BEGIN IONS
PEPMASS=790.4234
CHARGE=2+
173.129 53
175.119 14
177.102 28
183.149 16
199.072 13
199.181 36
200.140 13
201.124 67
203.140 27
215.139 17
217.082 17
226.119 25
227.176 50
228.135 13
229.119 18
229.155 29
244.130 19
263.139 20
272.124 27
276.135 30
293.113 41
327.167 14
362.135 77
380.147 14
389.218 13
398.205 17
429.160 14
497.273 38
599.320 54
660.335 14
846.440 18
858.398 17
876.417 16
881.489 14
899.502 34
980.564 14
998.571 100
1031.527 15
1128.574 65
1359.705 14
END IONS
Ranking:
1. ILFQPQTAVYESLA	favoured
Explained peaks: 203.140 -> y2 | 227.176 -> b2 | 899.502 -> b8 | 998.571 -> b9 | 881.489 -> b8-H2O | 980.564 -> b9-H2O | 1359.705 -> b12-H2O | 199.181 -> a2 | 327.167 -> int(PQT) | 362.135 -> int(YES-H2O) | 380.147 -> int(YES) | 389.218 -> int(LFQ) | 398.205 -> int(PQTA) | 497.273 -> int(PQTAV) | 660.335 -> int(PQTAVY)

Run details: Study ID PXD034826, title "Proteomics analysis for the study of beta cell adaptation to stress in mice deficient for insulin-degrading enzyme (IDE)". Origin (species): Mus musculus. Sample conditions: strain: NOD; material: pancreatic islets. Proteolysis was carried out with trypsin. The data come from timsTOF. Processing: isotope clusters collapsed and converted to charge 1; other peaks left as measured.